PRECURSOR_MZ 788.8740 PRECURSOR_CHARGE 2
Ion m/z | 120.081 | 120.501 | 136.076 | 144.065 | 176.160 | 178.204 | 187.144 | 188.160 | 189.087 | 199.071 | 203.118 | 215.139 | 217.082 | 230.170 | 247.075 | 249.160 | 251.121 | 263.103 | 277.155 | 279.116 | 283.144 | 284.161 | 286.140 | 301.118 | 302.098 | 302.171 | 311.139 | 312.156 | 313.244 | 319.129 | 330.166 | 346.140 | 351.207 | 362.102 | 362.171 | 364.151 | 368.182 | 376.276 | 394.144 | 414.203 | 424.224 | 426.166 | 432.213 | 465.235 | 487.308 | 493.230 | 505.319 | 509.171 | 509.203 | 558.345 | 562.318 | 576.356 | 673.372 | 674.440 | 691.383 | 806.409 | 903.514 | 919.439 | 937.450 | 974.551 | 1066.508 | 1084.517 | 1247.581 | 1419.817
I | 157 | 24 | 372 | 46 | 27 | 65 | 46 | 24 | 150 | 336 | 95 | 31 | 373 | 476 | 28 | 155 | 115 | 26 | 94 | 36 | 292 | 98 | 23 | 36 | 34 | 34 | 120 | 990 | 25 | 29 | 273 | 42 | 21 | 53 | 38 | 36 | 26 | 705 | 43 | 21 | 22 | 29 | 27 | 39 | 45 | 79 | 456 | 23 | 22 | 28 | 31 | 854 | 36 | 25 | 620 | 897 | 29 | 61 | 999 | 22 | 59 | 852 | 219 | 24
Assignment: DTLYFMDDAEK(tmt) [0.99]
Mods: a TMT 6/10/11-plex tag on K11
Molecular formula: C67[13C]4H106N13[15N]O24S
Mass error: +0.3 ppm
Share of listed intensity explained: 92%
Bonds covered: 9 of 10
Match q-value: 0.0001
Protein's organism: Mus musculus
Residues the ladder does not order: D1-T2
Ion assignments: 376.276 is y1 | 505.319 is y2 | 576.356 is y3 | 691.383 is y4 | 806.409 is y5 | 937.450 is y6 | 1084.517 is y7 | 1247.581 is y8 | 217.082 is b2 | 330.166 is b3 | 493.230 is b4 | 487.308 is y2-H2O | 558.345 is y3-H2O | 673.372 is y4-H2O | 919.439 is y6-H2O | 1066.508 is y7-H2O | 199.071 is b2-H2O | 312.156 is b3-H2O | 189.087 is a2 | 302.171 is a3 | 465.235 is a4 | 187.144 is TL-CO internal | 215.139 is TL internal | 247.075 is MD internal | 249.160 is LY-CO internal | 251.121 is FM-CO internal | 277.155 is LY internal | 279.116 is FM internal | 283.144 is YF-CO internal | 302.098 is DDA internal | 311.139 is YF internal | 362.102 is MDD internal | 394.144 is FMD internal | 424.224 is LYF internal | 509.171 is FMDD internal | 120.081 is immonium F | 136.076 is immonium Y | 230.170 is cleaved tag

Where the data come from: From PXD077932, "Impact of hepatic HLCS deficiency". The sample was sourced from Mus musculus. Experimental condition: run type: fraction series; material: liver; genotype: Hlcs floxed; time: 24 h fasted; tmt mix: eGFP-injected control and iCre-injected Hlcs liver knockout; fraction: 10. The protease here was trypsin. MS/MS on Orbitrap Fusion Lumos, fragmentation by HCD.